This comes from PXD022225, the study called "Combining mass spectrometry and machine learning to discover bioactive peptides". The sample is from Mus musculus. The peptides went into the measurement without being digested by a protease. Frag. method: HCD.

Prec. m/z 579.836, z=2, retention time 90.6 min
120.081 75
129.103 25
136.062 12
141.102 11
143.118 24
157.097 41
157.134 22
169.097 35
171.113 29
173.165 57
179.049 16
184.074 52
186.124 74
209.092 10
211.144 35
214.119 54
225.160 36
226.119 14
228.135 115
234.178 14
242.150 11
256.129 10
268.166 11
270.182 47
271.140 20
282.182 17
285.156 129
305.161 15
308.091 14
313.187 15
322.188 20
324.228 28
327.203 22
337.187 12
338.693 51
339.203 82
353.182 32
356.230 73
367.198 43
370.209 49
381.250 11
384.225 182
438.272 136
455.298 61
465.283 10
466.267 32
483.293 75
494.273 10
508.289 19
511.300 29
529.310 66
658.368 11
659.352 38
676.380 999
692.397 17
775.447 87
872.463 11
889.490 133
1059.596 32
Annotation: 120.081 -> imm(F); 129.103 -> a2; 141.102 -> int. PA-CO; 143.118 -> int. GL-CO; 157.097 -> b2; 169.097 -> int. PA; 171.113 -> int. GL; 186.124 -> int. NV-CO; 214.119 -> int. NV; 228.135 -> int. LN; 256.129 -> int. PAS; 268.166 -> int. VPA; 270.182 -> b3; 285.156 -> int. GLN; 305.161 -> y2-NH3; 322.188 -> y2; 327.203 -> int. LNV; 338.693 -> y6 2+; 356.230 -> a4; 367.198 -> b4-NH3; 384.225 -> b4; 455.298 -> a5; 465.283 -> b5-H2O; 466.267 -> b5-NH3; 483.293 -> b5; 508.289 -> y4; 511.300 -> int. PASVR; 658.368 -> y6-H2O; 659.352 -> y6-NH3; 676.380 -> y6; 775.447 -> y7; 872.463 -> y8-NH3; 889.490 -> y8; 1059.596 -> y10
Sequence: VGLNVPASVRF, probability 99%
Modifications: none; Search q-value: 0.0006; Protein's organism: Mus musculus; Order taken from the database: P6-A7, S8-V9, R10-F11